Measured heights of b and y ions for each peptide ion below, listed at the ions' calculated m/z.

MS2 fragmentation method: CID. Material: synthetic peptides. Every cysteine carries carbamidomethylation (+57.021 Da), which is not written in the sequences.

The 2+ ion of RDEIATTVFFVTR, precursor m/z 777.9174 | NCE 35
272.135; 36 (b2)
276.167; 5 (y2)
343.677; 1 (b6^2)
375.235; 4 (y3)
394.201; 3 (b7^2)
401.178; 33 (b3)
435.248; 5 (y7^2)
443.735; 3 (b8^2)
514.262; 9 (b4)
517.269; 5 (b9^2)
521.290; 1 (y9^2)
522.303; 10 (y4)
585.299; 17 (b5)
590.803; 4 (b10^2)
640.338; 3 (b11^2)
642.353; 27 (y11^2)
669.372; 19 (y5)
686.347; 41 (b6)
690.862; 4 (b12^2)
768.440; 100 (y6)
787.394; 9 (b7)
869.488; 42 (y7)
886.463; 51 (b8)
970.536; 27 (y8)
1033.531; 54 (b9)
1041.573; 43 (y9)
1154.657; 86 (y10)
1180.600; 38 (b10)
1279.668; 21 (b11)
1283.699; 52 (y11)
1380.716; 27 (b12)
1398.726; 30 (y12)

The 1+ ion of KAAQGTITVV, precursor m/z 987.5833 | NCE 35
399.235; 1 (b4)
456.257; 1 (b5)
532.334; 1 (y5)
557.304; 4 (b6)
589.356; 1 (y6)
670.388; 31 (b7)
717.414; 2 (y7)
771.436; 19 (b8)
788.451; 2 (y8)
859.488; 1 (y9)
870.504; 100 (b9)

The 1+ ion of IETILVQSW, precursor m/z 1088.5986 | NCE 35
344.182; 5 (b3)
420.188; 10 (y3)
457.266; 15 (b4)
519.256; 15 (y4)
570.350; 27 (b5)
632.340; 25 (y5)
669.418; 100 (b6)
745.424; 9 (y6)
797.477; 67 (b7)
846.472; 15 (y7)
884.509; 92 (b8)
975.515; 1 (y8)

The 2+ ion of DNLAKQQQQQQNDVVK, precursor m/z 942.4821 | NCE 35
343.161; 12 (b3)
345.250; 7 (y3)
414.198; 8 (b4)
460.277; 5 (y4)
479.751; 1 (y8^2)
542.293; 5 (b5)
574.320; 10 (y5)
655.826; 2 (b11^2)
670.352; 17 (b6)
671.839; 2 (y11^2)
702.378; 12 (y6)
712.847; 4 (b12^2)
735.887; 32 (y12^2)
770.361; 11 (b13^2)
771.405; 22 (y13^2)
798.410; 10 (b7)
819.895; 9 (b14^2)
827.947; 20 (y14^2)
830.437; 15 (y7)
869.429; 8 (b15^2)
884.969; 100 (y15^2)
926.469; 11 (b8)
958.495; 13 (y8)
1054.528; 14 (b9)
1086.554; 22 (y9)
1182.586; 11 (b10)
1214.612; 30 (y10)
1310.645; 6 (b11)
1342.671; 43 (y11)
1424.688; 7 (b12)
1470.766; 16 (y12)
1539.715; 18 (b13)
1541.803; 5 (y13)
1638.783; 9 (b14)
1737.851; 7 (b15)

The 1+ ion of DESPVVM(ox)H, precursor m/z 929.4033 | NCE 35
303.112; 14 (y2)
332.109; 2 (b3)
402.181; 22 (y3)
501.249; 2 (y4)
528.230; 2 (b5)
598.302; 100 (y5)
627.298; 28 (b6)
685.334; 37 (y6)
774.334; 57 (b7)
814.376; 25 (y7)

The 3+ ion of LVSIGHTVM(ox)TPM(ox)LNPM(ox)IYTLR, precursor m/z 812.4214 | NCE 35
288.203; 5 (y2)
300.192; 3 (b3)
304.182; 3 (b6^2)
333.203; 1 (y5^2)
389.251; 9 (y3)
404.240; 1 (b8^2)
413.276; 3 (b4)
455.247; 32 (y7^2)
470.297; 6 (b5)
477.758; 1 (b9^2)
512.268; 7 (y8^2)
528.281; 3 (b10^2)
552.314; 24 (y4)
568.810; 6 (y9^2)
607.356; 9 (b6)
642.328; 5 (y10^2)
650.325; 21 (b12^2)
665.398; 16 (y5)
690.854; 58 (y11^2)
706.867; 21 (b13^2)
708.404; 10 (b7)
741.378; 27 (y12^2)
763.889; 78 (b14^2)
807.472; 1 (b8)
864.430; 3 (y14^2)
885.933; 23 (b16^2)
909.486; 100 (y7)
914.954; 63 (y15^2)
942.475; 20 (b17^2)
954.508; 18 (b9)
983.483; 15 (y16^2)
1011.994; 11 (y17^2)
1023.529; 25 (y8)
1024.007; 25 (b18^2)
1055.555; 31 (b10)
1068.536; 9 (y18^2)
1074.531; 10 (b19^2)
1112.052; 11 (y19^2)
1131.073; 7 (b20^2)
1136.613; 9 (y9)
1152.608; 9 (b11)
1161.586; 3 (y20^2)
1283.649; 5 (y10)
1299.644; 8 (b12)
1380.701; 10 (y11)
1412.728; 1 (b13)
1526.771; 10 (b14)

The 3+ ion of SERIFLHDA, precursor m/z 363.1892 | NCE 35
187.095; 7 (b3^2)
205.082; 8 (y2)
217.082; 17 (b2)
228.116; 2 (y4^2)
243.637; 10 (b4^2)
301.650; 39 (y5^2)
317.171; 19 (b5^2)
342.141; 26 (y3)
358.192; 3 (y6^2)
373.183; 12 (b3)
436.243; 100 (y7^2)
442.243; 16 (b7^2)
455.225; 82 (y4)
486.267; 26 (b4)
499.756; 15 (b8^2)
500.764; 59 (y8^2)
602.293; 36 (y5)
633.336; 3 (b5)
715.377; 1 (y6)
746.420; 2 (b6)

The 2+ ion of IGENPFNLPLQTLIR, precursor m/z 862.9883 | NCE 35
288.203; 2 (y2)
300.155; 1 (b3)
401.287; 2 (y3)
414.198; 3 (b4)
477.311; 1 (y8^2)
502.335; 5 (y4)
511.251; 1 (b5)
534.332; 1 (y9^2)
630.393; 5 (y5)
656.393; 4 (y11^2)
658.320; 2 (b6)
713.414; 4 (y12^2)
743.477; 1 (y6)
772.362; 5 (b7)
777.936; 3 (y13^2)
806.446; 3 (y14^2)
840.530; 100 (y7)
885.446; 14 (b8)
953.614; 18 (y8)
982.499; 1 (b9)
1067.657; 11 (y9)
1095.583; 2 (b10)
1214.726; 3 (y10)
1223.642; 2 (b11)
1311.778; 13 (y11)
1324.690; 1 (b12)
1437.774; 1 (b13)
1550.858; 2 (b14)

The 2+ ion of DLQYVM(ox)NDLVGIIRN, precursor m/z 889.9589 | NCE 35
289.162; 13 (y2)
357.177; 6 (b3)
402.246; 43 (y3)
450.269; 1 (y8^2)
507.291; 1 (y9^2)
515.330; 9 (y4)
520.240; 11 (b4)
572.352; 100 (y5)
580.808; 1 (y10^2)
619.309; 14 (b5)
630.342; 1 (y11^2)
671.420; 27 (y6)
711.874; 4 (y12^2)
766.344; 14 (b6)
775.903; 21 (y13^2)
784.504; 11 (y7)
823.932; 44 (b14^2)
832.445; 1 (y14^2)
880.387; 1 (b7)
899.531; 8 (y8)
995.414; 7 (b8)
1013.574; 18 (y9)
1108.498; 18 (b9)
1160.609; 44 (y10)
1207.566; 65 (b10)
1259.678; 19 (y11)
1264.588; 7 (b11)
1377.672; 51 (b12)
1422.741; 16 (y12)
1490.756; 28 (b13)
1550.800; 1 (y13)
1646.857; 1 (b14)

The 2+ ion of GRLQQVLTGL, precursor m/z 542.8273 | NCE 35
189.123; 17 (y2)
214.130; 1 (b2)
290.171; 49 (y3)
327.214; 2 (b3)
398.245; 7 (b7^2)
403.255; 36 (y4)
448.769; 80 (b8^2)
455.272; 11 (b4)
477.280; 58 (b9^2)
502.324; 13 (y5)
514.317; 3 (y9^2)
583.331; 13 (b5)
630.382; 7 (y6)
682.399; 49 (b6)
758.441; 1 (y7)
795.484; 100 (b7)
871.525; 3 (y8)
896.531; 48 (b8)
953.553; 9 (b9)